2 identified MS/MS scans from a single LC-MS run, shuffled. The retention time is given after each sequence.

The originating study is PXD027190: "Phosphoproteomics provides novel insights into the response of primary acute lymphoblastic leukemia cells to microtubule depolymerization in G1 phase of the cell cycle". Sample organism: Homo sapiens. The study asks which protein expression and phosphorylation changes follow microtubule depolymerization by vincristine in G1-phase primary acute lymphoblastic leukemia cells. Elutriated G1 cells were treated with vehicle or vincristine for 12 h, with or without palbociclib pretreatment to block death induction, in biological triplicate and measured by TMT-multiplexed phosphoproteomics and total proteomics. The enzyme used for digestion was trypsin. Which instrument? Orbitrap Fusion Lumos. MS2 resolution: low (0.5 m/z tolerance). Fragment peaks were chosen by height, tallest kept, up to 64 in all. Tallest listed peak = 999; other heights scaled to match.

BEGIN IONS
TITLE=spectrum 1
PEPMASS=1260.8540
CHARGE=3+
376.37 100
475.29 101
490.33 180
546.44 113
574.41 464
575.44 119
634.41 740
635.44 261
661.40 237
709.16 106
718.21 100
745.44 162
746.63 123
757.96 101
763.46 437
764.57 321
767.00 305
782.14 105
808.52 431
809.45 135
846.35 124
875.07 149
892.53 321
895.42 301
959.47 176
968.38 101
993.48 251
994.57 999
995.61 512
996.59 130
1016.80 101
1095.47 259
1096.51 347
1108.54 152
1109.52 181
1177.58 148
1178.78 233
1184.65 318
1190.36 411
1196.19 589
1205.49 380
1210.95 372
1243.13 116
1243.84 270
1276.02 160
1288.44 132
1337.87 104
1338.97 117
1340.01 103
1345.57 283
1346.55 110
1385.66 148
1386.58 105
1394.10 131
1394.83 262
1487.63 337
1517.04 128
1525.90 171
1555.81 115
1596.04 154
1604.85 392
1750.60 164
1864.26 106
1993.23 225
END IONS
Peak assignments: 376.37 [y1 +K(+229.16)]; 490.33 [y2 +N]; 634.41 [y4 +GS]; 763.46 [y5 +E]; 892.53 [y6 +E]; 993.48 [y7 +T]; 1108.54 [y8 +D]; 959.47 [y14++]; 1016.80 [y15++ +N]; 1394.10 [y21++]; 475.29 [b3 +(+229.16)-STG]; 574.41 [b4 +V]; 661.40 [b5 +S]; 808.52 [b6 +F]; 994.57 [b7 +W]; 1095.47 [b8 +T]; 1394.83 [b21++]; 745.44 [y5-H2O]; 1177.58 [y9-H3PO4]; 782.14 [y12-H3PO4++]; 1288.44 [b20-H3PO4++]; 546.44 [a4]; 575.44 [b4 13C]; 635.44 [y4 13C]; 809.45 [b6 13C]; 995.61 [b7 13C]
Likeliest peptide: (+229.16)-STGVSFWTQDS(+79.97)DENEQEQQS(+79.97)DTEEGSNK(+229.16) 0.95
RT (min): 33.1

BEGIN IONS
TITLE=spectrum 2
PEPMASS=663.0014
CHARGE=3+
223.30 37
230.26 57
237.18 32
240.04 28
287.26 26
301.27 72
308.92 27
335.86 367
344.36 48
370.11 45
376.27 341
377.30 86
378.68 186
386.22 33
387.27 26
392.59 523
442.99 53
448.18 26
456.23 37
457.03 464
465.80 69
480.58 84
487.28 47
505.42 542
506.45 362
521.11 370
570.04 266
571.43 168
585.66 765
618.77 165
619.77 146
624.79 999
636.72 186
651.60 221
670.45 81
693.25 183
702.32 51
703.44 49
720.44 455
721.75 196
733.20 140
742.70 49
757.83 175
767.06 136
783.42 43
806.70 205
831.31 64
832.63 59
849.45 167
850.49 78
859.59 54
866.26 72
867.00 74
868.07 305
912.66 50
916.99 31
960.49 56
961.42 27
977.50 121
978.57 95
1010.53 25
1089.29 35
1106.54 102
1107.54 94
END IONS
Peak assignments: 376.27 [y1 +K(+229.16)]; 505.42 [y2 +E]; 720.44 [y4 +SQ]; 849.45 [y5 +E]; 977.50 [y6 +Q]; 1106.54 [y7 +E]; 386.22 [b1 +(+229.16)-R]; 237.18 [b2++ +S]; 301.27 [b3++ +Q]; 1010.53 [b6 +S(+79.97)IE]; 570.04 [b7++ +Q]; 806.70 [b11++]; 487.28 [y2-H2O]; 702.32 [y4-H2O]; 670.45 [b4-H3PO4]; 335.86 [b4-H3PO4++]; 783.42 [b5-H3PO4]; 392.59 [b5-H3PO4++]; 912.66 [b6-H3PO4]; 457.03 [b6-H3PO4++]; 521.11 [b7-H3PO4++]; 585.66 [b8-H3PO4++]; 733.20 [b10-H2O++ or b10-NH3++]; 757.83 [y10++ or b11-H3PO4++]; 377.30 [y1 13C]; 850.49 [y5 13C]; 978.57 [y6 13C]
Likeliest peptide: (+229.16)-RSQS(+79.97)IEQESQEK(+229.16) 0.95; alternatively (+229.16)-RS(+79.97)QSIEQESQEK(+229.16) 0.05
Positional isomers that this scan does not fully resolve.
RT (min): 15.0